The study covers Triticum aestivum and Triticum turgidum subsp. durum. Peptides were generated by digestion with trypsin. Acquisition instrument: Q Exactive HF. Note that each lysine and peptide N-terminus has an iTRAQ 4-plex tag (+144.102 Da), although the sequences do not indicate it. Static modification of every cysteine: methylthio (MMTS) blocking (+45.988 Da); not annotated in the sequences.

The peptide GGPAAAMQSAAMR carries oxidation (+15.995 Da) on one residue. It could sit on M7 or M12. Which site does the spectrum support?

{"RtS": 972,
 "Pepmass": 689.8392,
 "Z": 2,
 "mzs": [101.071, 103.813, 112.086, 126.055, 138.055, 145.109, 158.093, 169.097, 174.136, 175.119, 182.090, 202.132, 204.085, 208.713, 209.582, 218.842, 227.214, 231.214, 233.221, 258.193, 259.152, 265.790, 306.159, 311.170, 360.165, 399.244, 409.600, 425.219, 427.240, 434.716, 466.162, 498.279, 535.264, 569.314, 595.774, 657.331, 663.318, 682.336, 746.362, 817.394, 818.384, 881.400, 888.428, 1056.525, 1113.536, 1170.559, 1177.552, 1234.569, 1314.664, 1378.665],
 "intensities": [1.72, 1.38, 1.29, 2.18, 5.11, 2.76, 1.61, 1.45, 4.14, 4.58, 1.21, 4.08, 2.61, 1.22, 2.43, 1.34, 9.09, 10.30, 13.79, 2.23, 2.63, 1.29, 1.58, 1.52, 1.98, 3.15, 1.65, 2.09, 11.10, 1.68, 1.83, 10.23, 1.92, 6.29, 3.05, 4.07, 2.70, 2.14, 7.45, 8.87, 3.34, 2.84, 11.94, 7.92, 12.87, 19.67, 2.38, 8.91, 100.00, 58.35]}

Putting the modification on M7 matches y2 at 306.159, y5 at 535.264 and y6 at 663.318; putting it on M12 does not. Assigned site M7: GGPAAAM[Oxidation]QSAAMR.

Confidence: 0.99
Fragment ions: precursor at 1378.665, b4 at 427.240, b5 at 498.279, y8-CH4SO at 817.394, y11-CH4SO at 1056.525, y7-CH4SO at 746.362, b6 at 569.314, y1 at 175.119, a1 at 174.136, b1 at 202.132, y8 at 881.400, whole tag at 145.109, y6 at 663.318, b2 at 259.152, y12 at 1177.552, y3-NH3 at 360.165, y5 at 535.264, immonium Q at 101.071, y1-NH3 at 158.093, y2 at 306.159, immonium R-NH3 at 112.086